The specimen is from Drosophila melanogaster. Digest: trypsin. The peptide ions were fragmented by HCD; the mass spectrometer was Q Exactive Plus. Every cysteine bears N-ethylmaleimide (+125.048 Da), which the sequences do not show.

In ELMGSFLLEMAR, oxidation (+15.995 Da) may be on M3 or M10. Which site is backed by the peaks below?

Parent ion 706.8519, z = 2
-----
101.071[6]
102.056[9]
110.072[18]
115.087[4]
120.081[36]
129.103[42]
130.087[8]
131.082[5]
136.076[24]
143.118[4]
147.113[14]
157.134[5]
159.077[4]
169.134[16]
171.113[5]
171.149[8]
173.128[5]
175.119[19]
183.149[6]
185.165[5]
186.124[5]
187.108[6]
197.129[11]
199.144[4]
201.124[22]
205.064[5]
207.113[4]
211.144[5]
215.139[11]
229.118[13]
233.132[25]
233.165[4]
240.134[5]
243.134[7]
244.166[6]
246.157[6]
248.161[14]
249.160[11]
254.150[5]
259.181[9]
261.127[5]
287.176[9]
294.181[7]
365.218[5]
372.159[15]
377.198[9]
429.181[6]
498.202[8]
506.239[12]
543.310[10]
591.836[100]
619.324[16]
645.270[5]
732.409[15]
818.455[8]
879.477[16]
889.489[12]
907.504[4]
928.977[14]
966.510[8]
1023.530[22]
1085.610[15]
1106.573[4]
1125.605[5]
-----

The modification is located at M3, i.e. ELM(ox)GSFLLEMAR. The fragment evidence, y5 at 619.324, y7 at 879.477 and y9 at 1023.530, agrees with M3 but not with M10.

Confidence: 99%
Interpreted peaks: a1 (102.056); imm(F) (120.081); y1 (175.119); a2 (215.139); b2 (243.134); y2 (246.157); b3-H2O (372.159); y3 (377.198); b4-H2O (429.181); y4 (506.239); y5 (619.324); y6 (732.409); y7 (879.477); y8 (966.510); y9 (1023.530); y10-CH4SO (1106.573)